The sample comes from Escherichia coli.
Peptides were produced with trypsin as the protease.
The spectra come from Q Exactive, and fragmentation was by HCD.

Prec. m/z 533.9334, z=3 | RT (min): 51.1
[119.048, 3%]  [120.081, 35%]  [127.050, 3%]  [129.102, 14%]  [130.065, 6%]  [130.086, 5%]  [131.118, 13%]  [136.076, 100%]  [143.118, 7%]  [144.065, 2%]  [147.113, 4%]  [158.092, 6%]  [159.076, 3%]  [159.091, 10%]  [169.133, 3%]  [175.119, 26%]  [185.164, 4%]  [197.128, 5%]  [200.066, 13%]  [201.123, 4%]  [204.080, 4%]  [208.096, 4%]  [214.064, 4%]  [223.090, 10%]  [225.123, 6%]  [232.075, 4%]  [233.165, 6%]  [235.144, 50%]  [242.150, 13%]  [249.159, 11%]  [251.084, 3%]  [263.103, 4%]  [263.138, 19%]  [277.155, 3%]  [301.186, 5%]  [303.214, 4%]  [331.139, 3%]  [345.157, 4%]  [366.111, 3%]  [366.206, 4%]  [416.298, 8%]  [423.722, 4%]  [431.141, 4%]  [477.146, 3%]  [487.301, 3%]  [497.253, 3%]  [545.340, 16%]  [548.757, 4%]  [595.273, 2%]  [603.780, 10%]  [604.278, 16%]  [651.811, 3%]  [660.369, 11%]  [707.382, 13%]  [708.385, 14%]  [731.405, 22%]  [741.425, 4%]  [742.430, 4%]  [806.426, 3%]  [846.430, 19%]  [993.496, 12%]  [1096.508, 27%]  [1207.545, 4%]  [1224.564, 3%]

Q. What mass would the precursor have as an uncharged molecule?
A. 1598.778 Da. Working: subtract the proton mass 1.00728 from the m/z, then multiply by 3.

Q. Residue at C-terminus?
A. Arginine, written R.

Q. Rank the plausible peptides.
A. VYLQCFDADELKR
Certainty: 99%

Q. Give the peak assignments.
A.
136.076  Imm-Y
235.144  a2
120.081  Imm-F
1096.508  y9
175.119  y1
731.405  y6
263.138  b2
846.430  y7
545.340  y4
604.278  y10-NH3++
242.150  internal LQ
993.496  y8
249.159  internal YL-CO
660.369  y5
603.780  y10-H2O++
223.090  internal CF-CO
416.298  y3
158.092  y1-NH3
1207.545  y10-NH3
303.214  y2
423.722  y7++
345.157  internal LQC
548.757  y9++
263.103  internal FD
204.080  internal QC-CO
366.206  y6++
431.141  internal DADE
232.075  internal QC
497.253  y8++
277.155  internal YL
366.111  internal CFD
251.084  internal CF
1224.564  y10

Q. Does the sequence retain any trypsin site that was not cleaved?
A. After K12; 1 in total.

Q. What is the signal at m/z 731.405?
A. The m/z 731.405 peak is y6, meaning the last 6 residues (ADELKR), charge 1+.

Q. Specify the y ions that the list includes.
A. y1, y2, y3, y4, y5, y6, y7, y8, y9 and y10.

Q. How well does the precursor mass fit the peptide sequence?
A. The error is +1.3 ppm relative to the theoretical m/z of 533.9327.